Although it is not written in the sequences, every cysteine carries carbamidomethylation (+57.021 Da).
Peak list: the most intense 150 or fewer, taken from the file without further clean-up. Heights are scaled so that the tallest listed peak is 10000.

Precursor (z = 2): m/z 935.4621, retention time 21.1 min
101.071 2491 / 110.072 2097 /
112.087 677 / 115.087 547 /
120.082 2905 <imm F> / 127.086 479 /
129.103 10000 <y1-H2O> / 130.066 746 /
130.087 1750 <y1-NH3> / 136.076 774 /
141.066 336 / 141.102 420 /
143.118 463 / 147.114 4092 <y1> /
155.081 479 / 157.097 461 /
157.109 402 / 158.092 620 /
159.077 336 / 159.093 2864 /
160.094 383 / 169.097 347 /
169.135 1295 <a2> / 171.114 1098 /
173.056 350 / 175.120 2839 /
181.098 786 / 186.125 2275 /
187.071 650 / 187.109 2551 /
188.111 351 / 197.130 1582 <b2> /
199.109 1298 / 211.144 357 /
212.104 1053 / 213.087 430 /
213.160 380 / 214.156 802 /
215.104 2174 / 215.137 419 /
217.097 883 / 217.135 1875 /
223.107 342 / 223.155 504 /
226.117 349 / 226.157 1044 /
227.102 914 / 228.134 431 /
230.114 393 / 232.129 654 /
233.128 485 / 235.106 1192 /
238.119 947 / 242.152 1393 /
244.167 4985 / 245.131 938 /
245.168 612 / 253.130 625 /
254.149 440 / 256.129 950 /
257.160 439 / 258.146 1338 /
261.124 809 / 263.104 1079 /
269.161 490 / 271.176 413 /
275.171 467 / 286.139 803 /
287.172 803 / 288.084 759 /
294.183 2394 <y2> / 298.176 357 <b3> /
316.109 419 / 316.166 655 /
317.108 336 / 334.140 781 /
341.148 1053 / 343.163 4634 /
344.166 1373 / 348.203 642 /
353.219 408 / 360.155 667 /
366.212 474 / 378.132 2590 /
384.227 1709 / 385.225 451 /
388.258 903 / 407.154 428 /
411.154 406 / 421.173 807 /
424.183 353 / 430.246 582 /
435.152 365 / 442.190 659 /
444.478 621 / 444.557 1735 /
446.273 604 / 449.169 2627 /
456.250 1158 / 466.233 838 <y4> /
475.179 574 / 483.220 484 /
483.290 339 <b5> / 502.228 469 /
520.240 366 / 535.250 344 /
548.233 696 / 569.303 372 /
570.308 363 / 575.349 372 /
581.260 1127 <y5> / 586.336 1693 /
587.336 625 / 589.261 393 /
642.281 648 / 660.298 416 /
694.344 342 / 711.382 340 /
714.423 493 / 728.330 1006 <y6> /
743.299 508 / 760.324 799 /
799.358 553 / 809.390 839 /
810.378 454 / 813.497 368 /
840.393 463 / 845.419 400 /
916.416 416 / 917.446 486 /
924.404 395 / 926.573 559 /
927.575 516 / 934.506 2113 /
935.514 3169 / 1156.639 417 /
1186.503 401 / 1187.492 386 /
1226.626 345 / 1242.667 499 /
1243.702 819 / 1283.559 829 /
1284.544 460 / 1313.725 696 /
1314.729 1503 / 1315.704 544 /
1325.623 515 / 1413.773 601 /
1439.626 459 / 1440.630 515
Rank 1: VPTGKPENTFAFN(+0.98)GDFK, very likely
Mods: deamidation on N13; Theoretical neutral mass: 1868.8945 Da; Bond coverage: 8 of 16; Residues the ladder does not order: V1-P2, G4-K5, P6-A11, G14-D15

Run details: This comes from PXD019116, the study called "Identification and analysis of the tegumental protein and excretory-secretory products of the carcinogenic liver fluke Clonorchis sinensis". Species in the dataset: Rattus norvegicus and Clonorchis sinensis. Enzyme used for proteolysis: trypsin. Instrument for these spectra: LTQ Orbitrap Elite.